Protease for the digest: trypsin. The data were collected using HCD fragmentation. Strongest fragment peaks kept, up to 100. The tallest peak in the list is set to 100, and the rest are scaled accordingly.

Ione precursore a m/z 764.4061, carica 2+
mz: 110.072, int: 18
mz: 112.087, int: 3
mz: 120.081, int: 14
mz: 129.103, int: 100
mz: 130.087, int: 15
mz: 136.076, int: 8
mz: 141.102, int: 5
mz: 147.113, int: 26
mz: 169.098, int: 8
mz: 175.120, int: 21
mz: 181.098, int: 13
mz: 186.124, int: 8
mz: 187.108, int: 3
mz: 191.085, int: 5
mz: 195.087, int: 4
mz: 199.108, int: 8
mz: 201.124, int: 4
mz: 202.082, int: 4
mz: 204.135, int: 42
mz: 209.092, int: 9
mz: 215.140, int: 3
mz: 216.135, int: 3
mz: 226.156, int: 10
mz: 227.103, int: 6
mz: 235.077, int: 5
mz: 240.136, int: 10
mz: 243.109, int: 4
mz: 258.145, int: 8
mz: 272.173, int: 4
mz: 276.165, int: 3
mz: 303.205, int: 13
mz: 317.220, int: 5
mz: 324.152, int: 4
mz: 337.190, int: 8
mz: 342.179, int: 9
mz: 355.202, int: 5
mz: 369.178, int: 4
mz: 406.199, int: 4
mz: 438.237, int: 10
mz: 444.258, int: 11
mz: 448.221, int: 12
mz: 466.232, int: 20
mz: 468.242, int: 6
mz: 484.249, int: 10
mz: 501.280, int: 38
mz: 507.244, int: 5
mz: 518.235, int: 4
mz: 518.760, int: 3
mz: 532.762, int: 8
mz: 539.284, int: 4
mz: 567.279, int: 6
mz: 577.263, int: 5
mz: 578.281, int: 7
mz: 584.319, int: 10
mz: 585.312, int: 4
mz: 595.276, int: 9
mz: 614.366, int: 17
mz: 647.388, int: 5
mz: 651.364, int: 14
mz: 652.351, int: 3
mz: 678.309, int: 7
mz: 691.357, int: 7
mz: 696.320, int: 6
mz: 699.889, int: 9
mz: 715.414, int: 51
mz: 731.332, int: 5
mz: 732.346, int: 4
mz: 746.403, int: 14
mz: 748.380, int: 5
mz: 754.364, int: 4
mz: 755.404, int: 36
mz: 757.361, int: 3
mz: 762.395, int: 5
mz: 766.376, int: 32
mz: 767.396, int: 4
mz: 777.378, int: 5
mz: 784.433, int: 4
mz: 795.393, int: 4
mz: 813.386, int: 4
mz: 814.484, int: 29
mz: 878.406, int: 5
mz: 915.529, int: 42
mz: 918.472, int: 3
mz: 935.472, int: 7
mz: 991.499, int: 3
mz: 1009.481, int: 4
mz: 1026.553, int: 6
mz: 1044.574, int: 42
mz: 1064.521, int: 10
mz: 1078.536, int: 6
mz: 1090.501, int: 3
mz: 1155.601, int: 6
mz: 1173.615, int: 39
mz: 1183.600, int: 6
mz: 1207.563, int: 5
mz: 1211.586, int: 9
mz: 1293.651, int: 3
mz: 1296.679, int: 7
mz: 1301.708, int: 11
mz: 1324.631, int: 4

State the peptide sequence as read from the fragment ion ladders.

Taking the precursor at m/z 764.4061 with its charge of 2+, we get a neutral mass of 1526.798 Da.

The y series is read from the C-terminus and starts from water plus a proton (19.018):
y1 175.120: +156.102 = R
y2 276.165: +101.045 = T
y4 444.258: +168.093 = maybe A + P; order not shown
y5 501.280: +57.022 = G
y6 614.366: +113.086 = L/I
y7 715.414: +101.048 = T
y8 814.484: +99.070 = V
y9 915.529: +101.045 = T
y10 1044.574: +129.045 = E
y11 1173.615: +129.041 = E
y12 1301.708: +128.093 = K
Interval from the last y ion to the full peptide (MH+): 226.10 = maybe E + P; order not shown

b series, N-terminal residue first, counted from a proton (1.007):
b2 227.103: +226.096 = maybe E + P; order not shown
b3 355.202: +128.099 = K
b4 484.249: +129.047 = E

Result: [226.096]KEETVTLG[168.093]TR, incomplete where a mass is shown. Each L may be isoleucine.

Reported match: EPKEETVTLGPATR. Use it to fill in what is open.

226.096: EP, 226.095 by calculation
168.093: PA, 168.090 by calculation
The peptide's calculated mass is 1526.794 Da.

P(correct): 99%
Matched peaks: 175.12 -> y1; 276.17 -> y2; 444.26 -> y4; 501.28 -> y5; 614.37 -> y6; 715.41 -> y7; 814.48 -> y8; 915.53 -> y9; 1044.57 -> y10; 1173.62 -> y11; 1301.71 -> y12; 651.36 -> y12++; 699.89 -> y13++; 227.10 -> b2; 355.20 -> b3; 484.25 -> b4; 1026.55 -> y10-H2O; 1155.60 -> y11-H2O; 209.09 -> b2-H2O; 337.19 -> b3-H2O; 466.23 -> b4-H2O; 595.28 -> b5-H2O; 696.32 -> b6-H2O; 795.39 -> b7-H2O; 199.11 -> a2; 755.40 -> precursor-H2O++; 141.10 -> int. PA-CO; 169.10 -> int. PA; 201.12 -> int. TV; 215.14 -> int. TL; 226.16 -> int. PK; 240.14 -> int. KE-H2O; 258.15 -> int. KE; 112.09 -> R-NH3 immonium